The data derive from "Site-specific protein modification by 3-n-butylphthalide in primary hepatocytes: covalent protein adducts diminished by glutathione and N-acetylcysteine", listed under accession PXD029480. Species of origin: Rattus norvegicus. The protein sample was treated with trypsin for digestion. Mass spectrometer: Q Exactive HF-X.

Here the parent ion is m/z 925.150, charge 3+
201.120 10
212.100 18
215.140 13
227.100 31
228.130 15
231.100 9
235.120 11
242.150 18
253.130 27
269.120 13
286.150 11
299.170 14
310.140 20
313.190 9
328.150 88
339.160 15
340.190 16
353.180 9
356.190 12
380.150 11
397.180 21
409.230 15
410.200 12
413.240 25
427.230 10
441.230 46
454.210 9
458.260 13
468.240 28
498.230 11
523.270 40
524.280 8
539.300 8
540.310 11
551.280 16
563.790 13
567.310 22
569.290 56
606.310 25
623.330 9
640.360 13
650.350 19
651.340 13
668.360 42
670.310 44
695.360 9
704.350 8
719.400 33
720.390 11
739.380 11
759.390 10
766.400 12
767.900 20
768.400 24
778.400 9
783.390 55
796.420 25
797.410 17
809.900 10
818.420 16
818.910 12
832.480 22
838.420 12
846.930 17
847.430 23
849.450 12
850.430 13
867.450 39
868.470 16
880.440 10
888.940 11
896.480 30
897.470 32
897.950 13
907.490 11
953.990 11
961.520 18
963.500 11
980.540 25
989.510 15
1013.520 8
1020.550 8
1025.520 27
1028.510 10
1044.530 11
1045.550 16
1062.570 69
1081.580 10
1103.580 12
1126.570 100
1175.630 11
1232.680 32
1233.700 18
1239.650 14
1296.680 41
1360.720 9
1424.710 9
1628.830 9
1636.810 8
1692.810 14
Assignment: TPEIQVQALTGPNQGITEILM[Oxidation]NRPH (very strong, 99%)
Modified residues: oxidation on M21
Calculated monoisotopic mass: 2772.4229 Da
Matched intensity: 67%
Species: Rattus norvegicus
Interpreted peaks: 215.140 is internal LT, 235.120 is y2-H2O, 242.150 is internal IQ, 253.130 is y2, 299.170 is internal VQA, 310.140 is b3-H2O, 328.150 is b3, 356.190 is internal QVQ, 397.180 is internal GPNQ, 409.230 is y3, 413.240 is a4, 427.230 is internal QVQA, 441.230 is b4, 523.270 is y4, 551.280 is b5-H2O, 563.790 is y9^2+, 567.310 is internal PEIQV, 569.290 is b5, 606.310 is y5-CH4SO, 650.350 is b6-H2O, 651.340 is b6-NH3, 668.360 is b6, 670.310 is y5, 704.350 is y12-NH3^2+, 778.400 is b7-H2O, 783.390 is y6, 796.420 is b7, 809.900 is y14-NH3^2+, 818.420 is y14^2+, 832.480 is y7-CH4SO, 838.420 is y15-NH3^2+, 846.930 is y15^2+, 847.430 is y15^2+ isotope, 849.450 is b8-H2O, 850.430 is b8-NH3, 867.450 is b8, 888.940 is y16-NH3^2+, 896.480 is y7, 953.990 is y17^2+, 961.520 is y8-CH4SO, 963.500 is b9-NH3, 980.540 is b9, 989.510 is y18^2+, 1025.520 is y8, 1044.530 is y19-H2O^2+, 1062.570 is y9-CH4SO, 1081.580 is b10, 1126.570 is y9, 1232.680 is y11-CH4SO, 1239.650 is y10, 1296.680 is y11, 1424.710 is y12